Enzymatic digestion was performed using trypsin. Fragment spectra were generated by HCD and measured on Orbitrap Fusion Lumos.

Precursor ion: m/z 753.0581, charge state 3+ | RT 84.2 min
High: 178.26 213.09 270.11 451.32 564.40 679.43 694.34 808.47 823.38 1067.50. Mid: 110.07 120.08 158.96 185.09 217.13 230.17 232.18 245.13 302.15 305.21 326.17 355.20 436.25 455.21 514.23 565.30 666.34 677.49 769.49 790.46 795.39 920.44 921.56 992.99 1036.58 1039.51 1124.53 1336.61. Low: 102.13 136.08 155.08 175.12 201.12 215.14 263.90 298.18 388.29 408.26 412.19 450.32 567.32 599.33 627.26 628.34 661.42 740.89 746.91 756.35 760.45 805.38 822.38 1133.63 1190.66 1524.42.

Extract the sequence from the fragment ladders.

With m/z 753.0581 and charge 3+, the precursor has a neutral mass of 2256.152 Da.

y series, reading in from the C-terminus, initial value water plus a proton (19.018):
y1 451.32: +432.30 = K(+304.21)
y2 564.40: +113.08 = L/I
y3 679.43: +115.03 = D
y4 808.47: +129.04 = E
y5 921.56: +113.09 = L/I
y6 1036.58: +115.02 = D
y7 1133.63: +97.05 = P
y8 1190.66: +57.03 = G
Intact peptide (MH+) less the final y ion: 1066.50 = residues left unassigned

b series, read from the N-terminus, beginning at a proton (1.007):
b1 436.25: +435.24 = M with the terminal +304.21
b2 565.30: +129.05 = E
b3 694.34: +129.04 = E
b4 823.38: +129.04 = E
b5 920.44: +97.06 = P
b6 1067.50: +147.06 = F
b7 1124.53: +57.03 = G
b9 1336.61: +212.08 = possibly D + P (order not shown)

The peptide matched here is (tmtpro)-MEEEPFGPDLEDLK(tmtpro); its mass is calculated as 2256.148 Da. Telling L from I takes more than these masses.

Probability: 0.99
Peak labels:
451.32  y1
564.40  y2
679.43  y3
808.47  y4
921.56  y5
1036.58  y6
1133.63  y7
567.32  y7 2+
1190.66  y8
436.25  b1
565.30  b2
694.34  b3
823.38  b4
920.44  b5
1067.50  b6
1124.53  b7
1336.61  b9
661.42  y3-H2O
790.46  y4-H2O
805.38  b4-H2O
408.26  a1
666.34  a3
795.39  a4
1039.51  a6
155.08  int. GP
185.09  int. PD-CO
213.09  int. PD
217.13  int. PF-CO
245.13  int. PF
270.11  int. GPD
302.15  int. PFG
326.17  int. PDL
455.21  int. PDLE
514.23  int. PFGPD
120.08  imm F
305.21  cleaved tag